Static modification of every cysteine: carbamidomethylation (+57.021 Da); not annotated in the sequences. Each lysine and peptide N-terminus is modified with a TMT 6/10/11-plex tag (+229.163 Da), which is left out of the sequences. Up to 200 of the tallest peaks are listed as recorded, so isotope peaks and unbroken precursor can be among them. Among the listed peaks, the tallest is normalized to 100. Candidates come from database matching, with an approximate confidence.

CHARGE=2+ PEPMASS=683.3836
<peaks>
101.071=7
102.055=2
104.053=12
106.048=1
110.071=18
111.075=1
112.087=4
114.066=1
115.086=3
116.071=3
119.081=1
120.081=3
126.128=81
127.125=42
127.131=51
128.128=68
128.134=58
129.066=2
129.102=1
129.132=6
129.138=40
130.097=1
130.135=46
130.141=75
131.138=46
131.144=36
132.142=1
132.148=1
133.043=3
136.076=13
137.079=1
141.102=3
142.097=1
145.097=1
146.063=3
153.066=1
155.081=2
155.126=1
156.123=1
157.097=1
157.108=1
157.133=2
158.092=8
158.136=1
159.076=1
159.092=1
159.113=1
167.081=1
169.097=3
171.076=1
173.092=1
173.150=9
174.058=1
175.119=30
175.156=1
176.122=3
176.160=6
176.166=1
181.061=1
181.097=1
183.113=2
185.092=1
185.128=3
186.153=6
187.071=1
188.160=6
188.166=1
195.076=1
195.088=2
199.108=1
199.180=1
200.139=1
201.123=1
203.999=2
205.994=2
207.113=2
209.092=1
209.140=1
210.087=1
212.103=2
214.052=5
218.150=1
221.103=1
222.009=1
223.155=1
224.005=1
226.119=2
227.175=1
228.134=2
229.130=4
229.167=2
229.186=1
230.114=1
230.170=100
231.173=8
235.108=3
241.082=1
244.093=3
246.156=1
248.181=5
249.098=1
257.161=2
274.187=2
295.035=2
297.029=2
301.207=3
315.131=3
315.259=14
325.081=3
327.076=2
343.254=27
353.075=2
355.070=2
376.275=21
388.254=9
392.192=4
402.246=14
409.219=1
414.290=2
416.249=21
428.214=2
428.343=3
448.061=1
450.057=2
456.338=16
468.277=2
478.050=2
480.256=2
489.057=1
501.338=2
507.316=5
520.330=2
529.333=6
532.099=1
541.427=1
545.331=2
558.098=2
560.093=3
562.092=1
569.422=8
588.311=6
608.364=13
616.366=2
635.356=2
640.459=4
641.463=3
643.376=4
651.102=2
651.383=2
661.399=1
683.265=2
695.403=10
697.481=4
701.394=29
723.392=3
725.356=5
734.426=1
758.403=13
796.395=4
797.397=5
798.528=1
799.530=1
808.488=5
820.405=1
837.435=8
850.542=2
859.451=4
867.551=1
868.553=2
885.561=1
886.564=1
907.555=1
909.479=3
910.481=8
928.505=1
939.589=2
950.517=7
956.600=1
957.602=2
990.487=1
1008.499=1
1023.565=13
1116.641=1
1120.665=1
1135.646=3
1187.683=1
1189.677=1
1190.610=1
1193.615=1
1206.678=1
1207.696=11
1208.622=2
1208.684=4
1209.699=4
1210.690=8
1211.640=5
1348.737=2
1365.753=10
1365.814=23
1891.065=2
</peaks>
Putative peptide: WINDTMK (99%)
Mods: only the fixed ones
Formula: C56[13C]8H102N12[15N]2O16S
Matched intensity: 59%
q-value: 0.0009
Protein: Kallikrein-7 (KLK7, P49862)
Stretches of unproven order: none
Explained peaks: 104.053 Imm-M, 126.128 tag reporter, 127.125 tag reporter, 127.131 tag reporter, 128.128 tag reporter, 128.134 tag reporter, 129.132 tag reporter, 129.138 tag reporter, 130.135 tag reporter, 130.141 tag reporter, 131.138 tag reporter, 131.144 tag reporter, 132.142 tag reporter iso1, 132.148 tag reporter iso1, 159.092 Imm-W, 230.170 intact tag, 231.173 intact tag iso1, 376.275 y1, 388.254 a1, 416.249 b1, 501.338 a2, 507.316 y2, 529.333 b2, 608.364 y3, 643.376 b3, 723.392 y4, 758.403 b4, 820.405 y5-NH3, 837.435 y5, 859.451 b5, 950.517 y6, 990.487 b6, 1365.753 parent

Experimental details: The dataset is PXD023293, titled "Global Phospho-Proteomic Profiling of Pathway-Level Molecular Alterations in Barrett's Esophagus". The sample analysed here came from Homo sapiens. Sample conditions: material: esophageal biopsy; multiplexed: Barrett's esophagus, paired adjacent normal and non-Barrett's control biopsies. Proteins were subjected to digestion with trypsin. The experiment used Q Exactive HF-X as its mass spectrometer. The peak lists were processed by MaxQuant, which moves fragments of known charge to their 1+ m/z.